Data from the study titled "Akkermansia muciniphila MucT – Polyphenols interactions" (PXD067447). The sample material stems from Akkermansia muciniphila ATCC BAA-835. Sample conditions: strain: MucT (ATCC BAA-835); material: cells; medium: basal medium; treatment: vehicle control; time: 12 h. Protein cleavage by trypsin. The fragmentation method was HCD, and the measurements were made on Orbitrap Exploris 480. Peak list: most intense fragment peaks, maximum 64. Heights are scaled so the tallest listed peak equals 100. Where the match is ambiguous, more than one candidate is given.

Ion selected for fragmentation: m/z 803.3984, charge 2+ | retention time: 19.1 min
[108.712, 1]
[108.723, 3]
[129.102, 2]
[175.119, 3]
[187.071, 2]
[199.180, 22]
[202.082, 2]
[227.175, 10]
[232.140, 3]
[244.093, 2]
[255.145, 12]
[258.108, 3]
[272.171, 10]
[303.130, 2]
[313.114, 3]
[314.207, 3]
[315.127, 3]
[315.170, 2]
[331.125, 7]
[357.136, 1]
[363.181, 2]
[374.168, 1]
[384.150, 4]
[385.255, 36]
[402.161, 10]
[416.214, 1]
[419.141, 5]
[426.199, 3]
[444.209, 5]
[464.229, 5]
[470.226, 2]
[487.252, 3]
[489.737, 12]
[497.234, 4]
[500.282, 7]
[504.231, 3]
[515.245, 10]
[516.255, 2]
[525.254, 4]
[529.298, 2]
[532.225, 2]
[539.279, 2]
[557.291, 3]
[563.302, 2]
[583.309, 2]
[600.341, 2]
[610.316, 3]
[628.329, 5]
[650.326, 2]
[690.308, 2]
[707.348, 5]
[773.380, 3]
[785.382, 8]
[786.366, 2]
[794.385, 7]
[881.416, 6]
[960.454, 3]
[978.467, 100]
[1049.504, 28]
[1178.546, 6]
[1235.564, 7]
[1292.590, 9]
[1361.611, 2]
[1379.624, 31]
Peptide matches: {"LISGGEAPSSGSVTMGR": "99%"}
Elemental formula: C65H112N20O25S
Calculated monoisotopic mass: 1604.7828 Da
Cleavages seen: 15 of 16
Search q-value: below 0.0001
Source protein: ABC transporter related (Amuc_1027, B2UQW8)
Location: 371-387
Species: Akkermansia muciniphila
Precursor neutral mass: 1604.782 Da
Stretches of unproven order: none
Explained peaks: y1 (175.119) | internal GE (187.071) | a2 (199.180) | internal SGG (202.082) | b2 (227.175) | y2 (232.140) | internal GGE (244.093) | internal GEA (258.108) | b3 (314.207) | internal SGGE (331.125) | y3 (363.181) | y4 (464.229) | y10(2+) (489.737) | internal PSSGSV (515.245) | y11-18(2+) (516.255) | y11(2+) (525.254) | a6 (529.298) | b6-18 (539.279) | b6 (557.291) | y5 (563.302) | b7-18 (610.316) | b7 (628.329) | y6 (650.326) | y15(2+) (690.308) | y7 (707.348) | y8 (794.385) | y9 (881.416) | y10-18 (960.454) | y10 (978.467) | y11 (1049.504) | y12 (1178.546) | y13 (1235.564) | y14 (1292.590) | y15-18 (1361.611) | y15 (1379.624)